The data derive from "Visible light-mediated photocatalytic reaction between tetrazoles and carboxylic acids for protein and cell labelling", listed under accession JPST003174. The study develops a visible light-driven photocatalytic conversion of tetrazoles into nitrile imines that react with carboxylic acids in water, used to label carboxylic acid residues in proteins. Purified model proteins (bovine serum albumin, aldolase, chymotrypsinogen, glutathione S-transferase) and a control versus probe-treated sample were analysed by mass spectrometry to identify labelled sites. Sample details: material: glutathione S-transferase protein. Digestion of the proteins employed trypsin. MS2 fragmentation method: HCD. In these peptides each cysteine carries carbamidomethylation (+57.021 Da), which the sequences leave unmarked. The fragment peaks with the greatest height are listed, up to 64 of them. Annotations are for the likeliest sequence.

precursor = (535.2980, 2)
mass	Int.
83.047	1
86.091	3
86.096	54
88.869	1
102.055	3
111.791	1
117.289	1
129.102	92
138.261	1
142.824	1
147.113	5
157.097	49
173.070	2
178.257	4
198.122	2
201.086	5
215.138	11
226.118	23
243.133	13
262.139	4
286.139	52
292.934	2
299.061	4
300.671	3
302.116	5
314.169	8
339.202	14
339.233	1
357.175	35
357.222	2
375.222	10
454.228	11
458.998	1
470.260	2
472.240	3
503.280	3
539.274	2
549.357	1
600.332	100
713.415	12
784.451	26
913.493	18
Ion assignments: 147.113 (y1 +K); 262.139 (y2 +D); 375.222 (y3 +I); 503.280 (y4 +Q); 600.332 (y5 +P); 300.671 (y5++); 713.415 (y6 +I); 784.451 (y7 +A); 913.493 (y8 +E); 157.097 (b1 +[+43.0058]-I); 286.139 (b2 +E); 357.175 (b3 +A); 470.260 (b4 +I); 129.102 (a1); 198.122 (internal-PQ-CO); 201.086 (internal-EA); 226.118 (internal-PQ); 314.169 (internal-EAI); 339.202 (internal-IPQ); 454.228 (internal-PQID); 86.096 (imm. L/I); 102.055 (imm. E)
Proposed sequence: [+43.0058]-IEAIPQIDK (90%)
Modified residues: carbamylation on the N-terminus; Chemical formula: C47H80N12O16; Mass error: -0.1 ppm; Share of listed intensity explained: 90%; Bond coverage: 8 of 8; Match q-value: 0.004; Precursor neutral mass: 1068.581 Da; Residues whose order the peaks leave open: none